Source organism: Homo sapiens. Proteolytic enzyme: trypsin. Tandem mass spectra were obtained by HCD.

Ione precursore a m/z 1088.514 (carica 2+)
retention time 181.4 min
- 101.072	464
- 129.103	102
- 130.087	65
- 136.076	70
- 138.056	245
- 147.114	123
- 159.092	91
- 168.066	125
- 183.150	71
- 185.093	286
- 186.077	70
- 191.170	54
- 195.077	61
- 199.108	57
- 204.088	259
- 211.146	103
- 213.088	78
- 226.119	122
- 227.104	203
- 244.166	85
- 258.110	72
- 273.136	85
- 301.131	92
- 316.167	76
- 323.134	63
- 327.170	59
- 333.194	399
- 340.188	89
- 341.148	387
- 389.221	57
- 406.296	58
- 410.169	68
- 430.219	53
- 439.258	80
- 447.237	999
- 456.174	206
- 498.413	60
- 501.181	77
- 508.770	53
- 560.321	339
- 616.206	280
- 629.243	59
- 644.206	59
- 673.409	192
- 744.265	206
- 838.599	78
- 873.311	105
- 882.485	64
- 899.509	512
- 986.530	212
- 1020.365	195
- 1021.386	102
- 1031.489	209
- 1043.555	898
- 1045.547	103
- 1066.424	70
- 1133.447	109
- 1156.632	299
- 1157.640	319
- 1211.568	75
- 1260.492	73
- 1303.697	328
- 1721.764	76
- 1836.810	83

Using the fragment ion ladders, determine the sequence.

With a charge of 2+, the precursor at m/z 1088.514 amounts to 2175.013 Da as a neutral molecule.

In the y series, reading runs from the C-terminus and begins at water plus a proton (19.018):
y1 147.114: +128.096 = K
y2 333.194: +186.080 = W
y3 447.237: +114.043 = N
y4 560.321: +113.084 = L/I
y5 673.409: +113.088 = L/I
y7 899.509: +226.100 = maybe E + P; order not shown
y8 986.530: +87.021 = S
y9 1043.555: +57.025 = G
y10 1156.632: +113.077 = L/I
y11 1303.697: +147.065 = F
Difference between MH+ and the last y ion: 872.32 = residues left unassigned

b ions, from the N-terminus, starting at a proton (1.007):
b2 213.088: +212.081 = maybe D + P; order not shown
b3 341.148: +128.060 = Q
b4 456.174: +115.026 = possibly D
b5 616.206: +160.032 = C(+57.02)
b6 744.265: +128.059 = Q
b7 873.311: +129.046 = E
b8 1020.365: +147.054 = F
b9 1133.447: +113.082 = L/I

From these steps alone: [212.081 Da]Q[115.026 Da]C(cam)QEFLGS[226.100 Da]LLNWK. Mass does not tell L from I, so L stands for either.

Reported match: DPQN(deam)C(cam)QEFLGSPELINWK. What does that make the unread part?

212.081 Da is DP, whose residues add up to 212.080.
115.026 Da is N(deam), whose residues add up to 115.027.
226.100 Da is PE, whose residues add up to 226.095.
The peptide's calculated mass is 2174.994 Da.

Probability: 0.98
Peak labels: y1 +K 147.114; y2 +W 333.194; y3 +N 447.237; y4 +I 560.321; y5 +L 673.409; y7 +PE 899.509; y8 +S 986.530; y9 +G 1043.555; y10 +L 1156.632; y11 +F 1303.697; b2 +DP 213.088; b3 +Q 341.148; b4 +N(deam) 456.174; b5 +C(cam) 616.206; b6 +Q 744.265; b7 +E 873.311; b8 +F 1020.365; b9 +L 1133.447; y1-18 129.103; y1-17 130.087; y2-17 316.167; y7-17 882.485; b2-18 195.077; b3-18 323.134; b11-17 1260.492; a2 185.093; int. PE-28 199.108; int. PQ 226.119; int. PE 227.104; int. QE 258.110; int. NW-28 273.136; int. NW 301.131; int. PEL 340.188; int. PQN(deam)C(cam) 501.181; Imm-Q 101.072; Imm-W 159.092; y10 iso1 1157.640